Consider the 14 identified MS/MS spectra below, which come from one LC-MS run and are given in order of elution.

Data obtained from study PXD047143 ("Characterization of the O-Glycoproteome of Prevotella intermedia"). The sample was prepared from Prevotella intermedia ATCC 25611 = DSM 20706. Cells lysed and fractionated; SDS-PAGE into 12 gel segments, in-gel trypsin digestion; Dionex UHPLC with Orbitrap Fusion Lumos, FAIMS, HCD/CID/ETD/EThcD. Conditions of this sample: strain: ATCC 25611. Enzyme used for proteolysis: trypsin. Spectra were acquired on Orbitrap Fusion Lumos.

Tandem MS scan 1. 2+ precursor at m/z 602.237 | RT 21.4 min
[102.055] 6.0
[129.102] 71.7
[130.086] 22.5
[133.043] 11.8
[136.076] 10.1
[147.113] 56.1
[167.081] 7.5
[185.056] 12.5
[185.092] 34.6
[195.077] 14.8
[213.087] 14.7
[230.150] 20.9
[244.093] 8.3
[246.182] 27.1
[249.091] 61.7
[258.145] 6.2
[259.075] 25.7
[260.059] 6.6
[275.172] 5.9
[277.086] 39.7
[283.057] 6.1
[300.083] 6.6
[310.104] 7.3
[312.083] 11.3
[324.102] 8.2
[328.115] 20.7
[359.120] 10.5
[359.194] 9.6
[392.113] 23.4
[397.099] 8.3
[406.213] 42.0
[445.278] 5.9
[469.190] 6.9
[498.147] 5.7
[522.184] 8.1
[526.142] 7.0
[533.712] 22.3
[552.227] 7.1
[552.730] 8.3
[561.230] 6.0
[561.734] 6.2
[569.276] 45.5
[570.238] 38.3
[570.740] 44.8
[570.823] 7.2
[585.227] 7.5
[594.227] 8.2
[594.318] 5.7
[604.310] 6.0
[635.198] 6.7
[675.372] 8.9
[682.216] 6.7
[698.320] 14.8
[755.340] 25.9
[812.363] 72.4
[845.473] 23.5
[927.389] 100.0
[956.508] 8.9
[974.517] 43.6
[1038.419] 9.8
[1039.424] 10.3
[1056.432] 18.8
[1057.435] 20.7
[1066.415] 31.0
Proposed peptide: M[Oxidation]EDGGEYC[Carbamidomethyl]VK (99%)
Molecular formula: C48H74N12O20S2
Theoretical neutral mass: 1202.4584 Da
Observed mass: 1202.459 Da
Ions assigned:
927.389,y8
812.363,y7
129.102,y1-H2O
249.091,a2
147.113,y1
569.276,y4
570.740,prec-CH4SO²⁺+i
406.213,y3
277.086,b2
570.238,prec-CH4SO²⁺
246.182,y2
755.340,y6
259.075,b2-H2O
392.113,b3
130.086,y1-NH3
328.115,b3-CH4SO
1057.435,y9+i
1056.432,y9
698.320,y5
213.087,b2-CH4SO
133.043,C(cam) immonium
359.120,internal-EDGG
1039.424,y9-H2O+i
136.076,Y immonium
1038.419,y9-H2O
244.093,internal-GGE
324.102,internal-YC[Carbamidomethyl]
635.198,b6
102.055,E immonium
Looks chimeric with: TKEGLETGLQK, charge 2, m/z 602.33; its peaks: b2 230.150, y2 275.172, b3 359.194, y4 445.278, y6 675.372, y8 845.473, y9 974.517

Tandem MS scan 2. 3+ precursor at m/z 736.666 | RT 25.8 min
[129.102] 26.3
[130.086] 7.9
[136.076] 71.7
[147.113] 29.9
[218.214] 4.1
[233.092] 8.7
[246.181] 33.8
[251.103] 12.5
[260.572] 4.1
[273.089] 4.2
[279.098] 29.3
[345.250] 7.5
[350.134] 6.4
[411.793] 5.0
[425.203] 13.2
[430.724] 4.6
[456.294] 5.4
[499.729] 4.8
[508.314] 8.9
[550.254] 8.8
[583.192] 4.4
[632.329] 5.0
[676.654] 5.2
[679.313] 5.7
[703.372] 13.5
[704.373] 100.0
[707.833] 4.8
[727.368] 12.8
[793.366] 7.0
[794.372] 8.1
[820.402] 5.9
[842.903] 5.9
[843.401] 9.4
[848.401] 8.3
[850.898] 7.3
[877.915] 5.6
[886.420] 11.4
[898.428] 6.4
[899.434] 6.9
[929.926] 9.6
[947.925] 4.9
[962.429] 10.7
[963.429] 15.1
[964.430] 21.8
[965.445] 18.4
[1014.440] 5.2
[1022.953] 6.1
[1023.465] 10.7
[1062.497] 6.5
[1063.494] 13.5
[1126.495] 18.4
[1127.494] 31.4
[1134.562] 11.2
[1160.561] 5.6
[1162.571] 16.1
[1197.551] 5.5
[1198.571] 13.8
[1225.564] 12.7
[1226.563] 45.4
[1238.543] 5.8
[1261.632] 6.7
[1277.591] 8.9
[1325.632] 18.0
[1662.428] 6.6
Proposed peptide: YDASSVGNHDIETGHTVYDK (99%)
Molecular formula: C94H138N26O36
Theoretical neutral mass: 2206.9767 Da
Observed mass: 2206.976 Da
Ions assigned:
136.076,Y immonium
147.113,y1
279.098,b2
129.102,y1-H2O
965.445,y18²⁺
1162.571,y10
425.203,y3
251.103,a2
886.420,y16²⁺
929.926,y17²⁺
843.401,y15²⁺+i
1277.591,y11
130.086,y1-NH3
793.366,y14²⁺
350.134,b3
1022.953,y19²⁺
842.903,y15²⁺
1014.440,y19-NH3²⁺
707.833,y12²⁺

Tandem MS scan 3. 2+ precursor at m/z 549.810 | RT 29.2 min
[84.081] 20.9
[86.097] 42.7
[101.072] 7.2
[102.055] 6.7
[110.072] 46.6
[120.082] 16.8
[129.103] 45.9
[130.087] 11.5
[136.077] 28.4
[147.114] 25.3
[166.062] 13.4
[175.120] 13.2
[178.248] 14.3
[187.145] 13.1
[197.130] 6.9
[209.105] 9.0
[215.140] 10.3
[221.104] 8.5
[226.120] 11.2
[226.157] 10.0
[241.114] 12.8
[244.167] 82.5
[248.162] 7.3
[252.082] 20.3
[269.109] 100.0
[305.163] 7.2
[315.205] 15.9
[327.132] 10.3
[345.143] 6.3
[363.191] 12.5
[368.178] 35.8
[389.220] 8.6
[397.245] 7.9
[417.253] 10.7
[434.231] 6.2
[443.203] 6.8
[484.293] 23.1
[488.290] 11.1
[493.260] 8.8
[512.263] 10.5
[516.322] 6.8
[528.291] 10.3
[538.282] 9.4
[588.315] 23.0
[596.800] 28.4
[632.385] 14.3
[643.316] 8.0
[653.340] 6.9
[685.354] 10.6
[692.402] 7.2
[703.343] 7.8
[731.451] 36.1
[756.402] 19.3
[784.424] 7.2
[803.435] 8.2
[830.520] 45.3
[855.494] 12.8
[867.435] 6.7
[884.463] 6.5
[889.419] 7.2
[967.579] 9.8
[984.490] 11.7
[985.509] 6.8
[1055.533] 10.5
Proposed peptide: MHVVAFVAPK (99%)
Molecular formula: C52H83N13O11S
Theoretical neutral mass: 1097.6056 Da
Observed mass: 1097.605 Da
Ions assigned:
269.109,b2
244.167,y2
110.072,H immonium
129.103,y1-H2O
830.520,y8
731.451,y7
368.178,b3
147.114,y1
484.293,y9²⁺
84.081,K-NH3 immonium
120.082,F immonium
315.205,y3
632.385,y6
241.114,a2
130.087,y1-NH3
417.253,internal-VVAF
685.354,b6
226.157,y2-H2O
967.579,y9
538.282,b5
389.220,internal-AFVA
397.245,y4-NH3
784.424,b7

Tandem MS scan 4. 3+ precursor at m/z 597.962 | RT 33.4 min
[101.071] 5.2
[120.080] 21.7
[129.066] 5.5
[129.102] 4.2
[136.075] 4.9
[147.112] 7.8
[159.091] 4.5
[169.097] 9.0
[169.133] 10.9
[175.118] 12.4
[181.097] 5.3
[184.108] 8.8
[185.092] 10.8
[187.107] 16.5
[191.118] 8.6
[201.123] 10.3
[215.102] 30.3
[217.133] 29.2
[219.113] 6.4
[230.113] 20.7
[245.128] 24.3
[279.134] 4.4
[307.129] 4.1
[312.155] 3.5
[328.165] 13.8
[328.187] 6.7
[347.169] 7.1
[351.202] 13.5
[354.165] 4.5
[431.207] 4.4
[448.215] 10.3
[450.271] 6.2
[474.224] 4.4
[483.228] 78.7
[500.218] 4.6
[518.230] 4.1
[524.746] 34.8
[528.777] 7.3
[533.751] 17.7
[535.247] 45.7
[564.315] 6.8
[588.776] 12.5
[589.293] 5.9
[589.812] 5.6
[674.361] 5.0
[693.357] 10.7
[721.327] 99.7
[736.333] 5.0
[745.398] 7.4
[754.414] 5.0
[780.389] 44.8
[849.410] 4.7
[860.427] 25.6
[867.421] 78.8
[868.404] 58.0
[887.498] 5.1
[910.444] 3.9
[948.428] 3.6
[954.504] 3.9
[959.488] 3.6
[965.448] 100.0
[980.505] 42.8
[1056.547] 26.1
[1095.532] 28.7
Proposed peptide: FAQELM[Oxidation]PVDASGHFVK (90%)
Molecular formula: C81H122N20O24S
Theoretical neutral mass: 1790.8662 Da
Observed mass: 1790.864 Da
Ions assigned:
1056.547,y10
860.427,y8
120.080,F immonium
191.118,a2
147.112,y1
745.398,y7
528.777,y10²⁺
347.169,b3
219.113,b2
589.293,b5
101.071,Q immonium
736.333,b6
674.361,y6
129.102,y1-H2O
959.488,y9
Looks chimeric with: VDLSSENVGFK, charge 2, m/z 597.80; its peaks: b2 215.102, b3 328.187, y3 351.202, y4 450.271, y5 564.315, y6 693.357, y7 780.389, y8 867.421, y9 980.505, y10 1095.532

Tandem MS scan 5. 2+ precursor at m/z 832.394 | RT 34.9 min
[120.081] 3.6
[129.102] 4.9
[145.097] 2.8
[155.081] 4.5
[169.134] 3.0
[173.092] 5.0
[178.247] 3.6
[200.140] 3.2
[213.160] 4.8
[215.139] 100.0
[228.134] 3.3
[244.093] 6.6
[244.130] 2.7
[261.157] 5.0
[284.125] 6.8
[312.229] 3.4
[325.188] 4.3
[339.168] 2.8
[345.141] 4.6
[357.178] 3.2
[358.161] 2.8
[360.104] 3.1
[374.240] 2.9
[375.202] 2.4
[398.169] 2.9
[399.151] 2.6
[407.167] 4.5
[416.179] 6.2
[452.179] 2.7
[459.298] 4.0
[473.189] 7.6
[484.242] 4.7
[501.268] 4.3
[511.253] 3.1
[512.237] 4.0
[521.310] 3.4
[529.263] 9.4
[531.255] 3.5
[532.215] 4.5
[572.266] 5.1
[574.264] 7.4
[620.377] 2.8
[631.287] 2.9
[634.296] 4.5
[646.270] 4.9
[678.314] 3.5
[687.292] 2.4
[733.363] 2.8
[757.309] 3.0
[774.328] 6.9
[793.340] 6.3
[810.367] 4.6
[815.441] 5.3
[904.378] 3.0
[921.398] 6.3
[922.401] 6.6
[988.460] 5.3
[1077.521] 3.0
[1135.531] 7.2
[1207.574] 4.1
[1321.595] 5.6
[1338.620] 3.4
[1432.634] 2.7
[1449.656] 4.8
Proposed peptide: ATENLFSDKAEDQPV (99%)
Molecular formula: C71H110N18O28
Theoretical neutral mass: 1662.7737 Da
Observed mass: 1662.773 Da
Ions assigned:
215.139,y2
529.263,b5
1135.531,y10
284.125,b3-H2O
244.093,internal-EN
416.179,b4
1321.595,b12
988.460,y9
173.092,b2
1449.656,b13
345.141,internal-TEN
155.081,b2-H2O
325.188,y3-H2O
501.268,a5
512.237,b5-NH3
120.081,F immonium
228.134,internal-NL
357.178,internal-ENL
200.140,internal-KA
511.253,b5-H2O
1077.521,b10
398.169,b4-H2O
339.168,internal-ENL-H2O
145.097,a2
1432.634,b13-NH3
244.130,internal-DK
399.151,b4-NH3
375.202,internal-NLF

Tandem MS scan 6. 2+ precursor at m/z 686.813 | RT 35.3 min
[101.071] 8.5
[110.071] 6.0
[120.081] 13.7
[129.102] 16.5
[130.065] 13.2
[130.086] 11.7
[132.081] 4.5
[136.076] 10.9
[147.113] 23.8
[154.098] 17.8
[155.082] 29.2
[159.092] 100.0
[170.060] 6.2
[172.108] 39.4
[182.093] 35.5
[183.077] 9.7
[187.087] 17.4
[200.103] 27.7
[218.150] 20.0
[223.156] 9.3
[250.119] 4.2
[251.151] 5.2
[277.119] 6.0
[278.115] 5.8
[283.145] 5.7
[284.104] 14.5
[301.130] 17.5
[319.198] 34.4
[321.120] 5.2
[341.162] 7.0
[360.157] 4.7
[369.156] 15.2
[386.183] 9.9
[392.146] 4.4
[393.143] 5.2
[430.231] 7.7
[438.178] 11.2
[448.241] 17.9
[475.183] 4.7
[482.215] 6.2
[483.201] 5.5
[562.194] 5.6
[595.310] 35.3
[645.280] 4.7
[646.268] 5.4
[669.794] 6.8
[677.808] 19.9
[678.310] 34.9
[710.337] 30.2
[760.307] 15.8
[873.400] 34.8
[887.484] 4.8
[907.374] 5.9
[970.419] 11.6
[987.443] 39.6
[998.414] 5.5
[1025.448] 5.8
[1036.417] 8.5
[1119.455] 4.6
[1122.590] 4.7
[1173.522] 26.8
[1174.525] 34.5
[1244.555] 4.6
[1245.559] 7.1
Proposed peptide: QAWNYDFETAK (99%)
Molecular formula: C63H85N15O20
Theoretical neutral mass: 1371.6095 Da
Observed mass: 1371.611 Da
Ions assigned:
159.092,W immonium
987.443,y8
172.108,a2
182.093,b2-H2O
595.310,y5
873.400,y7
1174.525,y9+i
319.198,y3
710.337,y6
200.103,b2
1173.522,y9
147.113,y1
218.150,y2
677.808,prec-H2O²⁺
448.241,y4
301.130,internal-WN
129.102,y1-H2O
760.307,b6-H2O
369.156,b3-NH3
120.081,F immonium
130.086,y1-NH3
970.419,y8-NH3
136.076,Y immonium
386.183,b3
183.077,b2-NH3
1036.417,b8-H2O
101.071,a1
430.231,y4-H2O
482.215,b4-H2O
277.119,internal-FE
907.374,b7-H2O
278.115,internal-NY
483.201,b4-NH3
646.268,b5-NH3
393.143,internal-NYD
645.280,b5-H2O
1244.555,y10
392.146,internal-DFE
250.119,internal-NY-CO

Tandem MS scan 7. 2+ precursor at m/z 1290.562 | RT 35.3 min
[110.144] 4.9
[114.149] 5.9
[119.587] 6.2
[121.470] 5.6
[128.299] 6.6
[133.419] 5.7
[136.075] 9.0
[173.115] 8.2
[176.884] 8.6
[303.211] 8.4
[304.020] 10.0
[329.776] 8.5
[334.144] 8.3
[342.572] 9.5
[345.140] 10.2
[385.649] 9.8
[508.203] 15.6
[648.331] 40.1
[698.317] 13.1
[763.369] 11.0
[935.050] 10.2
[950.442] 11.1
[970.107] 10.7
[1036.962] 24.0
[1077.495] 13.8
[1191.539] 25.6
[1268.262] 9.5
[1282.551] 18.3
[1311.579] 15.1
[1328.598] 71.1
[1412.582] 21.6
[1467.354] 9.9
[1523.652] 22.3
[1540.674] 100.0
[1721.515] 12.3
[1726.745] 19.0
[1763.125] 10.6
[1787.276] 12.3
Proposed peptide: YGTADFAQWPDHNQWDESERK (90%)
Molecular formula: C114H154N32O38
Theoretical neutral mass: 2579.1102 Da
Observed mass: 2579.109 Da
Ions assigned:
1540.674,y12
1328.598,y10
648.331,y5
1191.539,y9
1036.962,y16²⁺
1523.652,y12-NH3
1726.745,y13
508.203,b5
1311.579,y10-NH3
1077.495,y8
345.140,internal-GTAD
136.075,Y immonium
303.211,y2

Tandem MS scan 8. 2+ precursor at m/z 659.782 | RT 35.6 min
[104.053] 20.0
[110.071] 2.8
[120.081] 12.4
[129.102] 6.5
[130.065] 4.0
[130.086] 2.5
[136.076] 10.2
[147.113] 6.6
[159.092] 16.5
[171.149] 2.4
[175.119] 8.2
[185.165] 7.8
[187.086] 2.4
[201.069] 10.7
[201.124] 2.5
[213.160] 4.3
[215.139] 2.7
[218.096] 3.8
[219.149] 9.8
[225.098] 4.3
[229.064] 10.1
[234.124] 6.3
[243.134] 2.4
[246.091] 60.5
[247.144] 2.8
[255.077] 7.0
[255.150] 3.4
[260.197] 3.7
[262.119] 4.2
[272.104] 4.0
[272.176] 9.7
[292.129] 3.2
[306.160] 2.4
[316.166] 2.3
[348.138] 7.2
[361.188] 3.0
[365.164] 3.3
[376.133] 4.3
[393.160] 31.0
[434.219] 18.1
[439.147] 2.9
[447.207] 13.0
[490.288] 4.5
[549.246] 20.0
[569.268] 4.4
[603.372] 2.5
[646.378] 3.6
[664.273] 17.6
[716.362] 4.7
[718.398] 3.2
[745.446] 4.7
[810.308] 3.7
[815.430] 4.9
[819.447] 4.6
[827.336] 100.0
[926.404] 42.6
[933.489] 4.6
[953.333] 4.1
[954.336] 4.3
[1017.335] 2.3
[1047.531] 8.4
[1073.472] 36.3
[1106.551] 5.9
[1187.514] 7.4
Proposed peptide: MNFVYDDQMR (99%)
Molecular formula: C56H83N15O18S2
Theoretical neutral mass: 1317.5482 Da
Observed mass: 1317.549 Da
Ions assigned:
827.336,y6
246.091,b2
926.404,y7
1073.472,y8
393.160,b3
549.246,y4
104.053,M immonium
434.219,y3
664.273,y5
120.081,F immonium
136.076,Y immonium
229.064,b2-NH3
219.149,internal-FV-CO
175.119,y1
1187.514,y9
234.124,internal-NF-CO
376.133,b3-NH3
262.119,internal-NF
218.096,a2
810.308,y6-NH3
365.164,a3
361.188,internal-NFV
247.144,internal-FV
306.160,y2

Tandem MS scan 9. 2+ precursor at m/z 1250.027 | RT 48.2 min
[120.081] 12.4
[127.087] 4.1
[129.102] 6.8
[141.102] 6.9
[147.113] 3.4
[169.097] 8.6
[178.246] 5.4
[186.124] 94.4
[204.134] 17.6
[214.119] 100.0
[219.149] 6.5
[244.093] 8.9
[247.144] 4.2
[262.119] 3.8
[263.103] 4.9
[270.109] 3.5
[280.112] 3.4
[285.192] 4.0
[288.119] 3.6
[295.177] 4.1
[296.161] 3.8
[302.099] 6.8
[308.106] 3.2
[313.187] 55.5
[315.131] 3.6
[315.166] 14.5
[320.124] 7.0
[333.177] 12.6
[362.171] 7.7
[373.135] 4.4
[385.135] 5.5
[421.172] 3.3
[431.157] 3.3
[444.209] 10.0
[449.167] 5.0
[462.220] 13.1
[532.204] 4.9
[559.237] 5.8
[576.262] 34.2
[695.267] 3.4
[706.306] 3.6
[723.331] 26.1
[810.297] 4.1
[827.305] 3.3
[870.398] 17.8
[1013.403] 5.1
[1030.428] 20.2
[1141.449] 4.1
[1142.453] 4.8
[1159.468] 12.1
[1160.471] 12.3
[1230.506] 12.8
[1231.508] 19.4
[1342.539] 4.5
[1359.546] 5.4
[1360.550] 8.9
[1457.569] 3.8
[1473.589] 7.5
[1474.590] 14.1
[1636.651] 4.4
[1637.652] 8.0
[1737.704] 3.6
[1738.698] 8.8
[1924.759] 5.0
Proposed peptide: NVVFDGETYNEAEC[Carbamidomethyl]FFNEEGK picked at isotope +1 (90%)
Molecular formula: C109H152N26O40S
Theoretical neutral mass: 2497.0380 Da
Observed mass: 2498.039 Da (M+1 peak)
Ions assigned:
214.119,b2
186.124,a2
313.187,b3
576.262,y5
723.331,y6
1030.428,y8
1231.508,y10+i
870.398,y7
204.134,y2
315.166,y3-H2O
1474.590,y12+i
462.220,y4
1230.506,y10
333.177,y3
120.081,F immonium
1160.471,y9+i
1159.468,y9
444.209,y4-H2O
1360.550,y11+i
244.093,internal-NE
1738.698,y14+i
1637.652,y13+i
362.171,internal-VFD
1473.589,y12
320.124,internal-FDG
129.102,y1-H2O
302.099,internal-DGE
219.149,internal-VF-CO
559.237,y5-NH3
1359.546,y11
1013.403,y8-NH3
449.167,internal-FDGE
263.103,internal-FD
1142.453,y9-NH3
1636.651,y13
373.135,internal-NEE
247.144,internal-VF
295.177,b3-H2O
285.192,a3
262.119,internal-FN
296.161,b3-NH3
315.131,internal-NEA
288.119,internal-GET
1737.704,y14
706.306,y6-NH3
270.109,internal-GET-H2O
280.112,internal-C[Carbamidomethyl]F-CO
147.113,y1
308.106,internal-C[Carbamidomethyl]F

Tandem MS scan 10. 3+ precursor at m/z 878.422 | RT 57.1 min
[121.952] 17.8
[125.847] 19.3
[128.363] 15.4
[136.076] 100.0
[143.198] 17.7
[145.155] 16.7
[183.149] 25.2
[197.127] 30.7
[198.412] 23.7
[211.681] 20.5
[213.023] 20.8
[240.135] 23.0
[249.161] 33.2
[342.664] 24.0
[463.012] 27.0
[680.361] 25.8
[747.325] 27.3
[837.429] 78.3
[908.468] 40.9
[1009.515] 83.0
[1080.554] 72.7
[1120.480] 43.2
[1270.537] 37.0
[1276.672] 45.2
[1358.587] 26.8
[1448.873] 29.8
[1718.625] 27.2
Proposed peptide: FRPNEGNYYESPVATASAYPLMR (90%)
Molecular formula: C118H173N31O36S
Theoretical neutral mass: 2632.2380 Da
Observed mass: 2632.244 Da
Ions assigned:
136.076,Y immonium
1009.515,y9
837.429,y7
1080.554,y10
1276.672,y12
908.468,y8
197.127,internal-PV

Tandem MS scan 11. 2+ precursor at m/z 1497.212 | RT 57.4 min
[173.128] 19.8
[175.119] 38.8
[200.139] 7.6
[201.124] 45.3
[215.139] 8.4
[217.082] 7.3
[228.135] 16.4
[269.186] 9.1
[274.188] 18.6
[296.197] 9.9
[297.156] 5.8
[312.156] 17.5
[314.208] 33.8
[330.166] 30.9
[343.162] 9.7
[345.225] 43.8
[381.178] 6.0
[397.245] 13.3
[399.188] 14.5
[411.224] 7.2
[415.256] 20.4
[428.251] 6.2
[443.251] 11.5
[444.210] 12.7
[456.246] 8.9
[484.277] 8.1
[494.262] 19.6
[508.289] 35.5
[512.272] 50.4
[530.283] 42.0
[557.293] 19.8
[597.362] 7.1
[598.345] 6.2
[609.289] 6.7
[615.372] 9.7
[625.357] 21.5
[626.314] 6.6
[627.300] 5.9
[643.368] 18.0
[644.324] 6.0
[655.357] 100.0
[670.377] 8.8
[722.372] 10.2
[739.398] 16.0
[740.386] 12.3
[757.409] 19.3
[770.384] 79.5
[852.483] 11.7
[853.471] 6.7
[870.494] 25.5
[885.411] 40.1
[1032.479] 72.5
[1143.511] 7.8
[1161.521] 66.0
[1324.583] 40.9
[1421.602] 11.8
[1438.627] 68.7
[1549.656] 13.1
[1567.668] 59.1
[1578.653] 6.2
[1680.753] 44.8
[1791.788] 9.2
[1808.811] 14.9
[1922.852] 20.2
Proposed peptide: SLLTDINLSNNQLENYEFDDFYAVR (99%)
Molecular formula: C133H197N33O46
Theoretical neutral mass: 2992.4090 Da
Observed mass: 2992.409 Da
Ions assigned:
655.357,y5
770.384,y6
1032.479,y8
1438.627,y11
1161.521,y9
1567.668,y12
512.272,b5-H2O
201.124,b2
1680.753,y13
345.225,y3
530.283,b5
1324.583,y10
885.411,y7
175.119,y1
508.289,y4
314.208,b3
330.166,internal-LTD
870.494,b8
625.357,b6-H2O
415.256,b4
1922.852,y15
173.128,a2
757.409,b7
274.188,y2
643.368,b6
312.156,internal-LTD-H2O
228.135,internal-IN
739.398,b7-H2O
1808.811,y14
397.245,b4-H2O
1549.656,y12-H2O
444.210,internal-TDIN
740.386,b7-NH3
1421.602,y11-NH3
852.483,b8-H2O
443.251,internal-LLTD
296.197,b3-H2O
615.372,a6
343.162,internal-DIN
1791.788,y14-NH3
456.246,internal-DINL
215.139,internal-LT
1143.511,y9-H2O
200.139,internal-IN-CO
217.082,internal-TD
853.471,b8-NH3
428.251,internal-INLS

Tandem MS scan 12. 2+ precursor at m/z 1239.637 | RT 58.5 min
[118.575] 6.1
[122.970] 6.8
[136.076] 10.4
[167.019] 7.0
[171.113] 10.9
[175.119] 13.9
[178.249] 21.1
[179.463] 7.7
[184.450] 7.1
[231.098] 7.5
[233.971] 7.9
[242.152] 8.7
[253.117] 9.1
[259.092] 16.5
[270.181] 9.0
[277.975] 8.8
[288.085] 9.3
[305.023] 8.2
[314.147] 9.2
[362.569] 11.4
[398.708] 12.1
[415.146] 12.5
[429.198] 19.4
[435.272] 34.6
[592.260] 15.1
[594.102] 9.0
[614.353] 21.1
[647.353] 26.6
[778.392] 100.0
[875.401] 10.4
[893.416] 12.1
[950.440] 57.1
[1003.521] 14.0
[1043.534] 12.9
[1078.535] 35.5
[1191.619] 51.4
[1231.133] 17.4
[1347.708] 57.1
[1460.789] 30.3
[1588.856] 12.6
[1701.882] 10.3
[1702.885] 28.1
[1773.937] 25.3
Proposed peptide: GLEEYLANQLGVLKGDMPDFIR (99%)
Molecular formula: C111H176N28O34S
Theoretical neutral mass: 2477.2624 Da
Observed mass: 2477.259 Da
Ions assigned:
778.392,y6
1347.708,y12
950.440,y8
1191.619,y10
1078.535,y9
435.272,y3
1460.789,y13
1702.885,y15
647.353,y5
1773.937,y16
429.198,b4
1231.133,prec-NH3²⁺
259.092,internal-EE
592.260,b5
175.119,y1
1588.856,y14
893.416,y7
171.113,b2
136.076,Y immonium
875.401,y7-H2O
314.147,internal-ANQ
270.181,internal-LGV
242.152,internal-QL
231.098,internal-EE-CO

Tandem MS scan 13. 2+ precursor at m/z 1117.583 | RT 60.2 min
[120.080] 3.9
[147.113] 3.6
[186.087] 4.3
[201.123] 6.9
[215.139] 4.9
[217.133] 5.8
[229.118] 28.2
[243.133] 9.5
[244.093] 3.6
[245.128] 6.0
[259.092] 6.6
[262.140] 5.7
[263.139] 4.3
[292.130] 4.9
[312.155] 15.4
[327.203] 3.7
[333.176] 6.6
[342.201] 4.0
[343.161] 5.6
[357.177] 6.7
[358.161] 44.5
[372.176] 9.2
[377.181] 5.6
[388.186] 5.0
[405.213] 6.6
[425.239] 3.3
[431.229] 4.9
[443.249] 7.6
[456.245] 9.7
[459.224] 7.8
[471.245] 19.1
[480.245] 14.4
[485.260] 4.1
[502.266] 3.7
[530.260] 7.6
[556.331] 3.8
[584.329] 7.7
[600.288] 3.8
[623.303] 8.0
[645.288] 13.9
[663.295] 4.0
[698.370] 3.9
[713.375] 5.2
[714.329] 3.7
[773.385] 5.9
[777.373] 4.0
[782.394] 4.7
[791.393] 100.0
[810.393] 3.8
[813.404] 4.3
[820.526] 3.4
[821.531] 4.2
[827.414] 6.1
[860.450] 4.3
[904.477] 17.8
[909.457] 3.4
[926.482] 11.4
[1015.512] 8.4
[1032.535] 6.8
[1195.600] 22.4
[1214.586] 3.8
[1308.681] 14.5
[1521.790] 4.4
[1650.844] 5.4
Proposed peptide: VEEIIENIIYQIPAEFADK (99%)
Molecular formula: C103H160N22O33
Theoretical neutral mass: 2233.1518 Da
Observed mass: 2233.151 Da
Ions assigned:
358.161,b3
229.118,b2
471.245,b4
480.245,y4
372.176,internal-EEI
584.329,b5
443.249,a4
201.123,a2
357.177,internal-IEN
405.213,internal-IYQ
333.176,y3
827.414,b7
262.140,y2
1650.844,y14
713.375,b6
1521.790,y13
485.260,internal-EEII
777.373,y7
663.295,y6-NH3
120.080,F immonium
556.331,a5
810.393,b7-NH3
502.266,internal-YQIP
147.113,y1

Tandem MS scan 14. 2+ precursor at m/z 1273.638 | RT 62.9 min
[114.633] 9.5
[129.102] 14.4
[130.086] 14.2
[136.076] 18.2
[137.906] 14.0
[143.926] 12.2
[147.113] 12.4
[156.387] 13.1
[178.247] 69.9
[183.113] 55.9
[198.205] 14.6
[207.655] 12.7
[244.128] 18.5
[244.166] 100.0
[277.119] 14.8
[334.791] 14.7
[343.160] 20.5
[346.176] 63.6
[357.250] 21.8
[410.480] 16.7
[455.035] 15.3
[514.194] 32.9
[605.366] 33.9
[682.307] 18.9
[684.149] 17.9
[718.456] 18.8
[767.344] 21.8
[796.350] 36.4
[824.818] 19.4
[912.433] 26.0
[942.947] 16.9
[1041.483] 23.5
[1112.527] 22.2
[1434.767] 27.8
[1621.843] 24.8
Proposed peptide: LDLDNNQLDAC[Carbamidomethyl]TINDILFTIPK (90%)
Molecular formula: C111H180N28O38S
Theoretical neutral mass: 2545.2734 Da
Observed mass: 2545.261 Da
Ions assigned:
244.166,y2
796.350,b7-NH3
605.366,y5
1434.767,y12
1041.483,b9
1112.527,b10
357.250,y3
343.160,internal-LDN
718.456,y6
129.102,y1-H2O
130.086,y1-NH3
147.113,y1